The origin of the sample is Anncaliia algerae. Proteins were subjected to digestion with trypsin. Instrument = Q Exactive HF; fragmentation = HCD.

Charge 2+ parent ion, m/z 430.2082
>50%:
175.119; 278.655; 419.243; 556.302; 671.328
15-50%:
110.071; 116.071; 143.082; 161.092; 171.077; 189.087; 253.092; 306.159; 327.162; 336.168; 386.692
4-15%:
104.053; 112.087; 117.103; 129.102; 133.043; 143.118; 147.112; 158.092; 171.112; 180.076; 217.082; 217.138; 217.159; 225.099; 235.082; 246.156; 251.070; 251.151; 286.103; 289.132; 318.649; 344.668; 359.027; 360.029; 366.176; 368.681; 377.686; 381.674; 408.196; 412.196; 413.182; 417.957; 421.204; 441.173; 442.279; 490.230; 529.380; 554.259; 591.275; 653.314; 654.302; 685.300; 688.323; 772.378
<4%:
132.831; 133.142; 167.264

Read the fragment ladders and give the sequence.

The precursor at m/z 430.2082 with charge 2+ has a neutral mass of 858.402 Da.

y series, C-terminal end first, starting from the mass of water plus a proton (19.018):
y1 175.119: +156.101 = R
y2 306.159: +131.040 = M
y3 419.243: +113.084 = L/I
y4 556.302: +137.059 = H
y5 671.328: +115.026 = D
y6 772.378: +101.050 = T
MH+ minus the last y ion: 87.03 = S

b-ion series, N-terminus onward, starting at 1.007 (a proton):
b2 189.087: +188.080 = possibly G + M, or S + T
b4 441.173: +252.086 = possibly D + H
b5 554.259: +113.086 = L/I
b6 685.300: +131.041 = M
From the final b ion to the full peptide (MH+, water subtracted): 156.10 = R

The peptide comes out as STDHLMR, calculated mass 858.402 Da. The masses do not tell L from I, so that choice is not read from the ladders.

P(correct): 99%
Annotated peaks: y4++ (278.655), y4 (556.302), y3 (419.243), y5 (671.328), y1 (175.119), y2 (306.159), imm H (110.071), y5++ (336.168), a2 (161.092), y6++ (386.692), b2 (189.087), int. DH (253.092), b2-H2O (171.077), y5-H2O++ (327.162), y6-H2O++ (377.686), parent-H2O++ (421.204), b4 (441.173), int. DHL (366.176), int. HL (251.151), b3-H2O (286.103), y6 (772.378), int. DH-CO (225.099), y5-NH3 (654.302), b5 (554.259), y1-NH3 (158.092), y2-NH3 (289.132), y5-H2O (653.314), int. TD (217.082), imm R-NH3 (112.087), b6 (685.300), imm M (104.053)